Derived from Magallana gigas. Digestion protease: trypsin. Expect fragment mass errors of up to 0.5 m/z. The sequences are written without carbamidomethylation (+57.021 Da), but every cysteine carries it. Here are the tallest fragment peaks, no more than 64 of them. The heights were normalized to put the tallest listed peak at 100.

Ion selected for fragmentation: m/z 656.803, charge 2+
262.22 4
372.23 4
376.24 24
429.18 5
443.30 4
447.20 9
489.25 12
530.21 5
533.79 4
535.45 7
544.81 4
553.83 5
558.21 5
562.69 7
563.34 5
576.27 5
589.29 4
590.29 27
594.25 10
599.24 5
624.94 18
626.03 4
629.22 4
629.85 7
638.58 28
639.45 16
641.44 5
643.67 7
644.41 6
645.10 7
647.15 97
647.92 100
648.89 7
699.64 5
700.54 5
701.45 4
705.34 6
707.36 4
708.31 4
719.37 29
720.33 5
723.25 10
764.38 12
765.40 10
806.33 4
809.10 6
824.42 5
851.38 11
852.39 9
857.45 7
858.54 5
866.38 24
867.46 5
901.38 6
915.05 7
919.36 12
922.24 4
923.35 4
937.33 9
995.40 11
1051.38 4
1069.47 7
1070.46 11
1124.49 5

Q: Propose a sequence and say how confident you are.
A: {"STEEFETINSR": 0.99}

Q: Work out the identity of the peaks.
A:
y2 +SR: 262.22
y3 +N: 376.24
y4 +I: 489.25
y5 +T: 590.29
y6 +E: 719.37
y7 +F: 866.38
y8 +E: 995.40
y9 +E: 1124.49
b4: 447.20
b5 +F: 594.25
b6 +E: 723.25
b7 +T: 824.42
b8 +I: 937.33
b9 +N: 1051.38
b4-H2O: 429.18
b5-H2O: 576.27
b6-H2O: 705.34
b7-H2O: 806.33
b8-H2O: 919.36
prec-H2O^2+: 647.92
y6 13C: 720.33
y7 13C: 867.46